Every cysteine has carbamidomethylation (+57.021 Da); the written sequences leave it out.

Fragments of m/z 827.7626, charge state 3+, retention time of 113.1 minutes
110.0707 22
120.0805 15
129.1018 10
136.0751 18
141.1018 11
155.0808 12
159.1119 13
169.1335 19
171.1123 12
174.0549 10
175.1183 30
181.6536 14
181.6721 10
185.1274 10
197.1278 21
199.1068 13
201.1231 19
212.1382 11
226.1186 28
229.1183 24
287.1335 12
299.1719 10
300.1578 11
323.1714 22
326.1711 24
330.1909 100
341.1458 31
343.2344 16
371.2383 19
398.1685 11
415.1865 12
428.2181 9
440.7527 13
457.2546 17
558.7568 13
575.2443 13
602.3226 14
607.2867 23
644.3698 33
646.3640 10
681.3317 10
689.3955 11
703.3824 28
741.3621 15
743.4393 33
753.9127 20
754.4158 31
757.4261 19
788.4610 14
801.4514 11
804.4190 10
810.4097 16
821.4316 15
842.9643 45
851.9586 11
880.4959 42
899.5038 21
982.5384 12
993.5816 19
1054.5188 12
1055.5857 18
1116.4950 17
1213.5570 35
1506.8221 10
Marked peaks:
175.1183	y1
644.3698	y6
743.4393	y7
880.4959	y8
440.7527	y8^2
993.5816	y9
1506.8221	y14
753.9127	y14^2
226.1186	b3
575.2443	b6
141.1018	a2
341.1458	int. PGAD
110.0707	imm(H)
136.0751	imm(Y)
754.4158	y14^2 13C
First choice: APGADYAVETPTTDVLHVVEAIGR
Posterior probability: 90%
Theoretical neutral mass: 2480.2547 Da
Precursor error: +4.5 ppm
Matched intensity: 29%
Bond coverage: 8 of 23
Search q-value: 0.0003
From protein: Possible peroxidase BpoB (Non-haem peroxidase) (bpoB, O06575)
Position in protein: 93-116
Species: Mycobacterium tuberculosis
Precursor neutral mass: 2480.266 Da

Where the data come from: The origin of the sample is Mycobacterium tuberculosis H37Rv. Protease: trypsin. Spectrometer: Orbitrap Eclipse.